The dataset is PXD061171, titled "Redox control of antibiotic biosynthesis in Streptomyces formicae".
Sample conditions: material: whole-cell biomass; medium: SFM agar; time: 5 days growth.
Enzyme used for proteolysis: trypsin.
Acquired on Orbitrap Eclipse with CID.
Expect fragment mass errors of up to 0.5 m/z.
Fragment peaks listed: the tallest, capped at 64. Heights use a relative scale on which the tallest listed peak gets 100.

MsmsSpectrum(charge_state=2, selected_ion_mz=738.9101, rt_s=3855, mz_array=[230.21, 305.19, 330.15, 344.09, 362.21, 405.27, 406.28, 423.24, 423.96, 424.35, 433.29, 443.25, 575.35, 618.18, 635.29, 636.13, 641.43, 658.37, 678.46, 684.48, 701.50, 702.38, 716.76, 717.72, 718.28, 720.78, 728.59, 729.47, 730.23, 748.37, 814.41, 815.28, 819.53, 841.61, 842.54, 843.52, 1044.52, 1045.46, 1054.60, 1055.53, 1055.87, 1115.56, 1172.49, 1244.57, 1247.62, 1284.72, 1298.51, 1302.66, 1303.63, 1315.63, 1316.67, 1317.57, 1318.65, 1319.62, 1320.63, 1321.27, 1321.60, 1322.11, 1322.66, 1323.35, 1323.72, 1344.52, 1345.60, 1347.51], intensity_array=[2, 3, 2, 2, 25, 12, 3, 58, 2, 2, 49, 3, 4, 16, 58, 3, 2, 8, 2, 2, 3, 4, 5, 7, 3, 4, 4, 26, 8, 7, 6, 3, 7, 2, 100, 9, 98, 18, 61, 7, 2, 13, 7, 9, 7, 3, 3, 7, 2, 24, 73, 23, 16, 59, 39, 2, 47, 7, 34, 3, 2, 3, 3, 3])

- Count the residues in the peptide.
  It has 11 residues.

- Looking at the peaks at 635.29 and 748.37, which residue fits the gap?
  The gap equals 113.08 and corresponds to leucine or isoleucine (L/I), which has a residue mass of 113.08.

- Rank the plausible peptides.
    [+304.2071]-GAPQAIPDFTR (99%)

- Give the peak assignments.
  423.24: y3
635.29: y5
748.37: y6
819.53: y7
1044.52: y9
1115.56: y10
362.21: b1
433.29: b2
658.37: b4
729.47: b5
842.54: b6
1054.60: b8
1302.66: b10
641.43: b4-NH3
1284.72: b10-H2O
701.50: a5
405.27: a2 or y3-H2O
636.13: y5 M+1
843.52: b6 M+1
1045.46: y9 M+1
1055.53: b8 M+1
1303.63: b10 M+1

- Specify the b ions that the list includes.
  b1, b2, b4, b5, b6, b8 and b10.

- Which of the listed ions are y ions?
  y3, y5, y6, y7, y9 and y10.

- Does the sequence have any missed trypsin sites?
  Zero.

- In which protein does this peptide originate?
  Glycosyl hydrolase family 109 protein (KY5_0521, A0A291Q1E4), residues 454 to 464.